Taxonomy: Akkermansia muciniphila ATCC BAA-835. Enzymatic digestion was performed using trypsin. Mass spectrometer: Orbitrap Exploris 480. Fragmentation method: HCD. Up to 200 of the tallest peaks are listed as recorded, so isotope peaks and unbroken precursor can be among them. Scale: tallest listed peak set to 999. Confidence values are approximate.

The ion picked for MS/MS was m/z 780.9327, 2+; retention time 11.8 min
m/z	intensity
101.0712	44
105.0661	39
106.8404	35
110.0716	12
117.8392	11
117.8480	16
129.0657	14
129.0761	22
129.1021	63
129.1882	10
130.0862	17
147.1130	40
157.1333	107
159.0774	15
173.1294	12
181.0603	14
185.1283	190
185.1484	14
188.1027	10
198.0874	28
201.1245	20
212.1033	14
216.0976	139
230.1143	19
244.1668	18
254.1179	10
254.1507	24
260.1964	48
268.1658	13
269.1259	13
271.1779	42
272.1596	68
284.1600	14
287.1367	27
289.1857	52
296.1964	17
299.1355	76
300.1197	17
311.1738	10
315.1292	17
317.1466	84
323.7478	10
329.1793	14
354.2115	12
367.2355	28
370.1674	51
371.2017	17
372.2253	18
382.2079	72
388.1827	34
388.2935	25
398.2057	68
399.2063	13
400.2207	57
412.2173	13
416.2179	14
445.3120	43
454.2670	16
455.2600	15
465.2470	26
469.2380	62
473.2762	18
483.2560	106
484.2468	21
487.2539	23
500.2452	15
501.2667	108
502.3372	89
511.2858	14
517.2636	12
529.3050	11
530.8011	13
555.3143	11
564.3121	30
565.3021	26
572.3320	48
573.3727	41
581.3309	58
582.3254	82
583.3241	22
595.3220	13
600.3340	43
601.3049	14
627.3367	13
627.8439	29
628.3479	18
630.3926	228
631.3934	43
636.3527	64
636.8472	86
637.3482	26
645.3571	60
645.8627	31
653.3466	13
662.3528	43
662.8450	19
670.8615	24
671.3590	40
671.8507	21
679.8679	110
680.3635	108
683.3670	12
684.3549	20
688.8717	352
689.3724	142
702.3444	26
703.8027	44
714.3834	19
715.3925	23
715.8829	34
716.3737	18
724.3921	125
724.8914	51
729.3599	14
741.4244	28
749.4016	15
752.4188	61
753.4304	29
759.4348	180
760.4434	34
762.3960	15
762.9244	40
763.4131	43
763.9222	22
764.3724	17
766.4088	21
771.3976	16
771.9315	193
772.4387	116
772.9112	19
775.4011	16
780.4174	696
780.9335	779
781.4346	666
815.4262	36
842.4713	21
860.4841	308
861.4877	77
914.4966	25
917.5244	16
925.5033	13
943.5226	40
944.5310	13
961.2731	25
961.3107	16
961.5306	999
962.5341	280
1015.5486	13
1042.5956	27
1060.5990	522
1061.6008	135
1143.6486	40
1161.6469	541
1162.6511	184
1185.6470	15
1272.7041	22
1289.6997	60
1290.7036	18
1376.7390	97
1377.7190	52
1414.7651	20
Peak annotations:
147.1130: y1 +K
260.1964: y2 +L
388.2935: y3 +K
445.3120: y4 +G
502.3372: y5 +G
573.3727: y6 +A
630.3926: y7 +G
759.4348: y8 +E
860.4841: y9 +T
961.5306: y10 +T
1060.5990: y11 +V
530.8011: y11²⁺
1161.6469: y12 +T
581.3309: y12²⁺
1289.6997: y13 +Q
645.3571: y13²⁺
1376.7390: y14 +S
688.8717: y14²⁺
724.3921: y15²⁺ +A
185.1283: b2 +LA
272.1596: b3 +S
400.2207: b4 +Q
501.2667: b5 +T
600.3340: b6 +V
1414.7651: b15
129.1021: y1-H2O
130.0862: y1-NH3
741.4244: y8-H2O
842.4713: y9-H2O
943.5226: y10-H2O
1042.5956: y11-H2O
1143.6486: y12-H2O
636.3527: y13-H2O²⁺
636.8472: y13-NH3²⁺
679.8679: y14-H2O²⁺
715.3925: y15-H2O²⁺
715.8829: y15-NH3²⁺
254.1507: b3-H2O
382.2079: b4-H2O
483.2560: b5-H2O
582.3254: b6-H2O
683.3670: b7-H2O
684.3549: b7-NH3
157.1333: a2
244.1668: a3
372.2253: a4
771.9315: p-H2O²⁺
780.9335: p²⁺
129.0657: int GA
159.0774: int AS
173.1294: int TV-CO
188.1027: int SQ-CO
198.0874: int SQ-H2O
201.1245: int TV
212.1033: int QT-H2O
216.0976: int SQ
230.1143: int QT
269.1259: int ASQ-H2O
287.1367: int ASQ
299.1355: int SQT-H2O
311.1738: int QTV-H2O
315.1292: int EGAG
317.1466: int SQT
329.1793: int QTV
388.1827: int ASQT
101.0712: Imm-Q
583.3241: b6-H2O isotope
631.3934: y7 isotope
637.3482: y13-NH3²⁺ isotope
645.8627: y13²⁺ isotope
680.3635: y14-H2O²⁺ isotope
689.3724: y14²⁺ isotope
724.8914: y15²⁺ isotope
760.4434: y8 isotope
772.4387: p-H2O²⁺ isotope
781.4346: p²⁺ isotope
861.4877: y9 isotope
944.5310: y10-H2O isotope
962.5341: y10 isotope
1061.6008: y11 isotope
1162.6511: y12 isotope
1290.7036: y13 isotope
Possible identities:
#1 LASQTVTTEGAGGKLK | 0.99
Molecular formula: C66H117N19O24; Monoisotopic mass: 1559.8519 Da; Error: -0.7 ppm; Intensity explained: 78%; Source protein: Nucleoid-associated protein Amuc_1227 (Amuc_1227, B2URG7); Protein positions: 24-39; Species: Akkermansia muciniphila; Residues the ladder does not order: none